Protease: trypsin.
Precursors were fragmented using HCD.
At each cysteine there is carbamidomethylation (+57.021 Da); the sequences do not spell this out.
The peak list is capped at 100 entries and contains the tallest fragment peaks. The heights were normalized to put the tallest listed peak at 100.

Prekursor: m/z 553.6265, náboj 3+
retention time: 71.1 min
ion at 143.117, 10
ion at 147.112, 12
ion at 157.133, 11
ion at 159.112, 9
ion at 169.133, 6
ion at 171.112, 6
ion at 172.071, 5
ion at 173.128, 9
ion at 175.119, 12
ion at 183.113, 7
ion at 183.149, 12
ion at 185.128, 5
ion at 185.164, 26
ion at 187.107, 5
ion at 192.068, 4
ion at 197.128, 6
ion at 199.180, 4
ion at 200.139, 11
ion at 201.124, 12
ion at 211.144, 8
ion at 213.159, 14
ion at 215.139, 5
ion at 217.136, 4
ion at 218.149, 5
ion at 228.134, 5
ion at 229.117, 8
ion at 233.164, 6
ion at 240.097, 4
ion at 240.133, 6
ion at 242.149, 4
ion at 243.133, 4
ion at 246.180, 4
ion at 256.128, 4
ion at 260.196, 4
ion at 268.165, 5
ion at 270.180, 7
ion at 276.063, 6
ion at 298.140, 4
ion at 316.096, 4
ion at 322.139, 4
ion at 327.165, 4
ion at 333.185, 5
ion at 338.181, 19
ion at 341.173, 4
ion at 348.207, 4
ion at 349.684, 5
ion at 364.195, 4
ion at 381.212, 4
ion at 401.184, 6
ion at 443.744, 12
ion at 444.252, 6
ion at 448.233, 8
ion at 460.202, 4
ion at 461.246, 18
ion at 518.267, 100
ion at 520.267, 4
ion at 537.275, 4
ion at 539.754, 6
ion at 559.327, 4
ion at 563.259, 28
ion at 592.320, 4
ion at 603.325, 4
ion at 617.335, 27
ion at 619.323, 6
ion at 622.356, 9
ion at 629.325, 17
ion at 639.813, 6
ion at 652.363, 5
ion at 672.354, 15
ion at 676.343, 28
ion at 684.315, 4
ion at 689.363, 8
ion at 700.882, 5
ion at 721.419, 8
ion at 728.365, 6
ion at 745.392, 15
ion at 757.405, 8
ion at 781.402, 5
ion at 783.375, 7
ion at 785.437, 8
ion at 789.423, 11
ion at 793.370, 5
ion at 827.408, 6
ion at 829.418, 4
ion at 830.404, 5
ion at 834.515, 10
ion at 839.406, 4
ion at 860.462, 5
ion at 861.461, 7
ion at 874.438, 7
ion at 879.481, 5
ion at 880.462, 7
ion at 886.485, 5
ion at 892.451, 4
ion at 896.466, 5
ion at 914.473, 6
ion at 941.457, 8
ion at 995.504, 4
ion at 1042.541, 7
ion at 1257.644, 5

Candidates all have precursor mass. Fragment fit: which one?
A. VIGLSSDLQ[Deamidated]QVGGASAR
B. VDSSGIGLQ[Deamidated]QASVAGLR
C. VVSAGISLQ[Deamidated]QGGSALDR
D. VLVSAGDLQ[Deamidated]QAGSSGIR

Result: A, VIGLSSDLQ[Deamidated]QVGGASAR.

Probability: 0.99
Ions assigned: 175.119: y1, 333.185: y3, 461.246: y5, 518.267: y6, 617.335: y7, 745.392: y8, 874.438: y9, 213.159: b2, 270.180: b3, 672.354: b7, 785.437: b8, 914.473: b9, 1042.541: b10, 728.365: y8-NH3, 364.195: y8-H2O(2+), 896.466: b9-H2O, 185.164: a2, 886.485: a9